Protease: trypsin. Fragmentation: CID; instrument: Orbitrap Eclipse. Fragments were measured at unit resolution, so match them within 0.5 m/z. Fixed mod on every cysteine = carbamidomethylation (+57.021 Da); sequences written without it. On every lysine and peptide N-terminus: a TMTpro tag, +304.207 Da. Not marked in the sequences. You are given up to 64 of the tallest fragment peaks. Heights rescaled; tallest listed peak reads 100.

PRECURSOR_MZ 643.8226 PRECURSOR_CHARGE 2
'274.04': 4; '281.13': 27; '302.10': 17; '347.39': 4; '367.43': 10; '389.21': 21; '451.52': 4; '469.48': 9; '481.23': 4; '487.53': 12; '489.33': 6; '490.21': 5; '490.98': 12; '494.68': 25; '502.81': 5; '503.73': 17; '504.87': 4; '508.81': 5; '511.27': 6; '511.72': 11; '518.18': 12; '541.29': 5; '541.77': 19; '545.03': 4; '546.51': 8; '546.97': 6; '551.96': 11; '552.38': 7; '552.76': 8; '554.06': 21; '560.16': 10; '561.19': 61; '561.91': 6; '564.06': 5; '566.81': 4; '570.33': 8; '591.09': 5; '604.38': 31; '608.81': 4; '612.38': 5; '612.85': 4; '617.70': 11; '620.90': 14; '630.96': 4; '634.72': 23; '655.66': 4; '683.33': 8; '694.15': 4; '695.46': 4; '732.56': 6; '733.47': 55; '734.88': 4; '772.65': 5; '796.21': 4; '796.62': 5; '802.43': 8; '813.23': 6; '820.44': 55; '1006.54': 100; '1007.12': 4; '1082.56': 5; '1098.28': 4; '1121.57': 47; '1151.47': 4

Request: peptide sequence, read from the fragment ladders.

The precursor ion at m/z 643.8226 carries charge 2+, so its neutral mass is 1285.631 Da.

b ions: N-terminus first, starting mass one proton (1.007):
b2 604.38: +603.37 = a mass that would fit L/I + W, after taking off the terminal +304.21
b3 733.47: +129.09 = E
b4 820.44: +86.97 = S
b5 1006.54: +186.10 = W
b6 1121.57: +115.03 = D
Step from the final b ion to the whole peptide (MH+ - H2O): 147.06 = F

So far the sequence reads (603.37 Da)ESWDF, with masses in place of the unread parts.

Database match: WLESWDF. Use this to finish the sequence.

The gap of 603.37 is [+304.2071]-WL, calculated 603.371.
Peptide mass: 1285.630 Da (calculated).

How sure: 99%
Interpreted peaks: 1006.54 b5+, 820.44 b4+, 733.47 b3+, 1121.57 b6+, 604.38 b2+, 281.13 y2+, 634.72 precursor-H2O++, 683.33 y5+, 802.43 b4-H2O+